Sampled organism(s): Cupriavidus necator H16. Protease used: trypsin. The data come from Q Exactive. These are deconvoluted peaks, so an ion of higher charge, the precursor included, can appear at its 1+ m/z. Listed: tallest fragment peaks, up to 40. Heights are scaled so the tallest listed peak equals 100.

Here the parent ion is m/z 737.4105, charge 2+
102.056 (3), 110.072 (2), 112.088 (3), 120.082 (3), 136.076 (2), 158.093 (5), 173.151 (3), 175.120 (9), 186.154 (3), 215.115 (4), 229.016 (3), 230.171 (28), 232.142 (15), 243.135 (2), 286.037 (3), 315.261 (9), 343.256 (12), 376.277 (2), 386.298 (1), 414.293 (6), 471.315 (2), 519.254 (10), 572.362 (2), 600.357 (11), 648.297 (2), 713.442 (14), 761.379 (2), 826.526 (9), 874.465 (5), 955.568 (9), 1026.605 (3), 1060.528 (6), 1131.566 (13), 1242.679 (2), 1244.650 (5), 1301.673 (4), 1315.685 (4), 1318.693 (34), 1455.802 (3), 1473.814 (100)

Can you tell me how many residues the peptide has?
12 residues.

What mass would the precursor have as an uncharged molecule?
The neutral mass is 1472.806 Da, from (m/z − 1.00728) × 2.

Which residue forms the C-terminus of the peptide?
Residue: arginine (R).

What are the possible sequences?
(tmt)-LAGELLEASEGR, probability 99%

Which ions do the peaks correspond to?
102.06 = immonium E; 112.09 = immonium R-NH3; 158.09 = y1-NH3; 175.12 = y1; 215.12 = y2-NH3; 230.17 = cleaved tag; 232.14 = y2; 243.14 = int. EL; 315.26 = a1; 343.26 = b1; 386.30 = a2; 414.29 = b2; 471.32 = b3; 519.25 = y5; 572.36 = a4; 600.36 = b4; 648.30 = y6; 713.44 = b5; 761.38 = y7; 826.53 = b6; 874.47 = y8; 955.57 = b7; 1026.61 = b8; 1060.53 = y10; 1131.57 = y11; 1242.68 = b10; 1473.81 = precursor

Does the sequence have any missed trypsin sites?
No site was missed.

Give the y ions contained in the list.
y1, y2, y5, y6, y7, y8, y10 and y11.

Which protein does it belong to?
Small ribosomal subunit protein uS7 (rpsG, Q0K610), residues 120 to 131.

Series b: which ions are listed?
b1, b2, b3, b4, b5, b6, b7, b8 and b10.